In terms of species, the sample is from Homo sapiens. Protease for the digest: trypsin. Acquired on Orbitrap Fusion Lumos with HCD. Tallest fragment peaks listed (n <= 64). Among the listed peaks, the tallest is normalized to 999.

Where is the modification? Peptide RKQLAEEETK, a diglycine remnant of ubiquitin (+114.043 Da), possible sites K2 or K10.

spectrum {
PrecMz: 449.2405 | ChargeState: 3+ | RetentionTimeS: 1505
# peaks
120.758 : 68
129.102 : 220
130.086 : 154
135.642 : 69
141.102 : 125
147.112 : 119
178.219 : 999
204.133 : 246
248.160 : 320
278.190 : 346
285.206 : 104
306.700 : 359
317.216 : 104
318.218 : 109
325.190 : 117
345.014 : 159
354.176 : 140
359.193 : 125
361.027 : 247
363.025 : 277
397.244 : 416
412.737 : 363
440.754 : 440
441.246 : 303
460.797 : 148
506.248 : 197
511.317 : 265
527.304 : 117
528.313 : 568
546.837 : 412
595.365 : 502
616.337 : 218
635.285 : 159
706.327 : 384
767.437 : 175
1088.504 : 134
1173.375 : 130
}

It sits on K2: RK[+114.0429]QLAEEETK. Evidence: y2 at 248.160, y4 at 506.248 and y6 at 706.327. Fits K2. Does not fit K10.

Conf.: 99%
What each peak is:
  129.102 y1-H2O
  130.086 y1-NH3
  147.112 y1
  248.160 y2
  359.193 y3-H2O
  506.248 y4
  527.304 b3
  635.285 y5
  706.327 y6